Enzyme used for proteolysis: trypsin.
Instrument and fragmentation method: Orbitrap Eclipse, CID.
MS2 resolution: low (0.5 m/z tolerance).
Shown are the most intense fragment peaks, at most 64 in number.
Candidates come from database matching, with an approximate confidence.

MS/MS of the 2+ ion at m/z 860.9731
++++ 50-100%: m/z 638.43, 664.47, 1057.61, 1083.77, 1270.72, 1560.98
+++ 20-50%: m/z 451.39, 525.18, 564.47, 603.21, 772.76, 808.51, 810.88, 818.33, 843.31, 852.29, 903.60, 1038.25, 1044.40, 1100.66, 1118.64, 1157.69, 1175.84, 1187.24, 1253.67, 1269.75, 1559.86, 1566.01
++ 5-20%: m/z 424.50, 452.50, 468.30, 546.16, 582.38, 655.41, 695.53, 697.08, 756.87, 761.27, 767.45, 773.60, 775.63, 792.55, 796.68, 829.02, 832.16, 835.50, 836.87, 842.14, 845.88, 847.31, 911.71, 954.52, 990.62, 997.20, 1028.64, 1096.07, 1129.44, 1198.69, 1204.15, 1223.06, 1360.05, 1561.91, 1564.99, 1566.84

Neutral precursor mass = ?
1719.932 Da, obtained as 2 × (m/z − 1.00728).

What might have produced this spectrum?
(tmtpro)-FADENFELK(tmtpro)
Estimated confidence: 99%

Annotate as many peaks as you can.
a1: 424.50
y1: 451.39
y2: 564.47
b3: 638.43
b4: 767.45
p-H2O++: 852.29
y5: 954.52
b6: 1028.64
y6: 1083.77
b7: 1157.69
y7: 1198.69
b8-NH3: 1253.67
y8: 1269.75
b8: 1270.72

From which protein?
Peptidyl-prolyl cis-trans isomerase (DEJ50_14100, A0A5P2D205), residues 83 to 91.